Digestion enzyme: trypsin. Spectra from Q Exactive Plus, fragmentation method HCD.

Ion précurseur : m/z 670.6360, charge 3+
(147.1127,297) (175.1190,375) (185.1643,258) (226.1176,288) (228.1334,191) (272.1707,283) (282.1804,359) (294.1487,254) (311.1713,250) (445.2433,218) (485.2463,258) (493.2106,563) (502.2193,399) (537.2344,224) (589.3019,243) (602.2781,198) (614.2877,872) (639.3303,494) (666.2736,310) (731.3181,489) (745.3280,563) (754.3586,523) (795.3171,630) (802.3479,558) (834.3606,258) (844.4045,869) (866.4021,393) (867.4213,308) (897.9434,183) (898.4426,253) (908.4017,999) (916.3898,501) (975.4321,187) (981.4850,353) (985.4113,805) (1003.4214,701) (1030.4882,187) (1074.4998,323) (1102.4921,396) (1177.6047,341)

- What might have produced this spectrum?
  NRDVEMGNSVIEENEM(ox)K
Confidence: 0.99

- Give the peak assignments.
  147.1127 [y(1)] | 294.1487 [y(2)] | 485.2463 [b(4)] | 493.2106 [b(9)-H2O(2+)] | 502.2193 [b(9)(2+)] | 537.2344 [y(4)] | 602.2781 [y(5)-CH4SO] | 614.2877 [b(5)] | 666.2736 [y(5)] | 731.3181 [y(6)-CH4SO] | 745.3280 [b(6)] | 795.3171 [y(6)] | 802.3479 [b(7)] | 844.4045 [y(7)-CH4SO] | 908.4017 [y(7)] | 916.3898 [b(8)] | 975.4321 [a(9)] | 985.4113 [b(9)-H2O] | 1003.4214 [b(9)] | 1074.4998 [a(10)] | 1102.4921 [b(10)]